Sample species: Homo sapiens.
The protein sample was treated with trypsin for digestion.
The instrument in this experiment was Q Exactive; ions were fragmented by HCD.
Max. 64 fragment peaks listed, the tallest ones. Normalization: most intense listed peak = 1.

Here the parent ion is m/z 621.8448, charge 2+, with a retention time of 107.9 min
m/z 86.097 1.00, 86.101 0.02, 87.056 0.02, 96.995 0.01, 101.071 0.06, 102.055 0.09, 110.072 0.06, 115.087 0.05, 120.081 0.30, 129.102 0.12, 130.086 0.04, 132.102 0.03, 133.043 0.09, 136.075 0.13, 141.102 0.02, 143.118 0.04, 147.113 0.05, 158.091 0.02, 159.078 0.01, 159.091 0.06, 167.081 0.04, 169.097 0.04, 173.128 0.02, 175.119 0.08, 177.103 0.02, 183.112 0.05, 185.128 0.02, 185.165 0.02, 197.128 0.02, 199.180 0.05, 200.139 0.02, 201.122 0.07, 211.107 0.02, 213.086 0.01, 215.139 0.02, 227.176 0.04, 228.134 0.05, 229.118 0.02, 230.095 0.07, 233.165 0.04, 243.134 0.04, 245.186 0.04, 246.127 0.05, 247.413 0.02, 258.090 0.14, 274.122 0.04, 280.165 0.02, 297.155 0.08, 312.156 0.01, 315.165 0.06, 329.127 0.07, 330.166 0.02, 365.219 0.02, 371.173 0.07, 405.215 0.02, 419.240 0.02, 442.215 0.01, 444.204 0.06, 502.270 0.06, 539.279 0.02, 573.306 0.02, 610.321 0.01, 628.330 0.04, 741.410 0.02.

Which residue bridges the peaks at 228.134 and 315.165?
The residue matching the gap of 87.031 is serine (S), residue mass 87.032.

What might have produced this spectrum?
INSIEIAPC[Carbamidomethyl]LL, confident, 99%

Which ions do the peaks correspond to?
132.102: y1 +L, 245.186: y2 +L, 405.215: y3 +C[Carbamidomethyl], 502.270: y4 +P, 573.306: y5 +A, 228.134: b2 +IN, 315.165: b3 +S, 741.410: b7, 227.176: y2-18, 211.107: b2-17, 297.155: b3-18, 539.279: b5-18, 200.139: a2, 312.156: internal SIE-18, 329.127: internal APC[Carbamidomethyl], 330.166: internal SIE, 371.173: internal PC[Carbamidomethyl]L, 442.215: internal IAPC[Carbamidomethyl], 86.097: imm L/I, 87.056: imm N, 102.055: imm E, 133.043: imm C(cam)

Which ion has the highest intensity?
At m/z 86.097 the ion is imm L/I, which denotes the immonium ion of leucine or isoleucine.

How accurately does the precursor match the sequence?
The theoretical m/z is 621.8418, which gives an error of +4.9 ppm.

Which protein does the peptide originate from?
Large ribosomal subunit protein bL21m (MRPL21, Q7Z2W9), residues 195 to 205.